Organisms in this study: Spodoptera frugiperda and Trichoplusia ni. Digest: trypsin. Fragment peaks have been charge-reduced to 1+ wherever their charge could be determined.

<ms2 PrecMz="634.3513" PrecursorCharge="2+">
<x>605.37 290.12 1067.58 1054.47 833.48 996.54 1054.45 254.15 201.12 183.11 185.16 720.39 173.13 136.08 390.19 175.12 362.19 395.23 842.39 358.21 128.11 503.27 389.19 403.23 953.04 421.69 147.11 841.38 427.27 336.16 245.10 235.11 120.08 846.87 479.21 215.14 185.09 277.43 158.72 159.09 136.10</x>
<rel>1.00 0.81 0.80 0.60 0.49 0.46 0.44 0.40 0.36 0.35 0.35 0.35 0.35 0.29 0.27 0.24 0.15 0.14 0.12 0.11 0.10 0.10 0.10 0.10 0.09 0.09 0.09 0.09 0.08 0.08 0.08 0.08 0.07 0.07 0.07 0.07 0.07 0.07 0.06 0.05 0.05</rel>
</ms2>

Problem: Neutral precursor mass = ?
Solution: Neutral mass: 1266.688 Da; formula: (m/z − 1.00728) × 2.

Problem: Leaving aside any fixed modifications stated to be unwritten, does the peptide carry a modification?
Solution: Modifications to report: none.

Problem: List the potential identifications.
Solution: VTAYLDPIFTK
Est. probability: 99%
Other contenders: none in contention

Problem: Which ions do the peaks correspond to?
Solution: 120.08 imm(F) | 136.08 imm(Y) | 147.11 y1 | 173.13 a2 | 183.11 b2-H2O | 201.12 b2 | 235.11 int AY | 254.15 b3-H2O | 336.16 int TAY | 358.21 int PIF | 395.23 y3 | 605.37 y5 | 720.39 y6 | 833.48 y7 | 996.54 y8 | 1067.58 y9

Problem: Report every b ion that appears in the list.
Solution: b2.

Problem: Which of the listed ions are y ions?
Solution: y1, y3, y5, y6, y7, y8 and y9.

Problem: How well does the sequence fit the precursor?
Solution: +1.6 ppm, based on a calculated m/z of 634.3503.